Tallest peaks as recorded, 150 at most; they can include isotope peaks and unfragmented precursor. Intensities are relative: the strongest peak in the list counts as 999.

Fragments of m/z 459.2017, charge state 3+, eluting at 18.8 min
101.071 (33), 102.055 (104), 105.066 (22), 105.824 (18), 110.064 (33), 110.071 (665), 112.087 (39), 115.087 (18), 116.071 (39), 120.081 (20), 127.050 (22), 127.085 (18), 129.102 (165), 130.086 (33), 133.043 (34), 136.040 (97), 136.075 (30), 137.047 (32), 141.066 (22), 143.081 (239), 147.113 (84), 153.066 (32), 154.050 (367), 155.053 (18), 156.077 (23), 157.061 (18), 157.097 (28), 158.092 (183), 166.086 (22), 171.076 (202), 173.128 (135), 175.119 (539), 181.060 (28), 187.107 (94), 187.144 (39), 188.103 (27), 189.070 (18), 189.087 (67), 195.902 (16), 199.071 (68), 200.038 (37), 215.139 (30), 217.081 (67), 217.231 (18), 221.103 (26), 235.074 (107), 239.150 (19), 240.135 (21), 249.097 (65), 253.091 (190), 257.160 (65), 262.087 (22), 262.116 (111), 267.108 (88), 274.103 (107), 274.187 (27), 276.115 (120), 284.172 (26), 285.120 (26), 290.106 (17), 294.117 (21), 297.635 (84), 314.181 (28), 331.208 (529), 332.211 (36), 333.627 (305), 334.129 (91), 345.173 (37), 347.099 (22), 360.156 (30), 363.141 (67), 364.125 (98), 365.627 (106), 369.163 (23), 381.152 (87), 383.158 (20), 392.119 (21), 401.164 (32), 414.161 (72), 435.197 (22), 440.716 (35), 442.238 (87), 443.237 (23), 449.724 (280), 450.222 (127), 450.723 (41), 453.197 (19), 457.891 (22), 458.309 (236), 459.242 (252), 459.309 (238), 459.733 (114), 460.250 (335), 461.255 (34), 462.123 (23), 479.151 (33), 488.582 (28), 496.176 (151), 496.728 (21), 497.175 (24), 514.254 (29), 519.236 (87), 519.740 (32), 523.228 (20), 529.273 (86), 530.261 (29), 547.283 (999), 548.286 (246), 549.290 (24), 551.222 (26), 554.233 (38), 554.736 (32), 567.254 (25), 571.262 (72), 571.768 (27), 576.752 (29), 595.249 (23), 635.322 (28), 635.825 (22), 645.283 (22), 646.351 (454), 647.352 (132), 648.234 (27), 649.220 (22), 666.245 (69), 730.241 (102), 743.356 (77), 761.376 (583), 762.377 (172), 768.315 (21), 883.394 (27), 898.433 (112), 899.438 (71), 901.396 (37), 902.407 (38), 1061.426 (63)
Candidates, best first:
#1 SM[Oxidation]NEHDVSEGVR 99%
Modified residues: oxidation on M2; Elemental formula: C53H86N18O23S; Calculated monoisotopic mass: 1374.5834 Da; Mass error: -0.1 ppm; Share of listed intensity explained: 62%; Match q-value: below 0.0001; Protein: Transmembrane protein 143 (MEDL_32206, A0A8S3SL11); Stretches of unproven order: S1-M2, N3-E4, S8-E9
Fragment annotation: y5 (547.28), Imm-H (110.07), y7 (761.38), y1 (175.12), y3 (331.21), y6 (646.35), y8²⁺ (449.72), y5 13C (548.29), b2-CH4SO (171.08), internal HD (253.09), y1-NH3 (158.09), y7 13C (762.38), internal GV-CO (129.10), internal NEHD (496.18), y6 13C (647.35), y8²⁺ 13C (450.22), y8 (898.43), b2 (235.07), internal SEG (274.10), b6²⁺ (365.63), Imm-E (102.06), b6 (730.24), internal VS (187.11), internal EH (267.11), internal NEH (381.15), y4-H2O (442.24), y5-H2O (529.27), y10²⁺ (571.26), b4-CH4SO (414.16), y8 13C (899.44), b6-CH4SO (666.25), internal SE-H2O (199.07), internal SE (217.08), internal NEH-H2O (363.14), internal SE-CO (189.09), y2-NH3 (257.16), internal EH-H2O (249.10), y8²⁺ 13C2 (450.72), Imm-R-NH3 (112.09), y3 13C (332.21), y8-H2O²⁺ (440.72), y5-NH3 (530.26), internal GV (157.10), y3-NH3 (314.18), y2 (274.19), y10²⁺ 13C (571.77), b3-CH4SO (285.12), b5-CH4SO (551.22), internal NEHD 13C (497.18), y5 13C2 (549.29), internal M[Oxidation]N (262.09), parent-H2O³⁺ (453.20)

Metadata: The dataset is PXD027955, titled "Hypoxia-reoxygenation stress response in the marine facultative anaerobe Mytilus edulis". Species of origin: Mytilus edulis. The protease used was trypsin. Acquisition instrument: Q Exactive.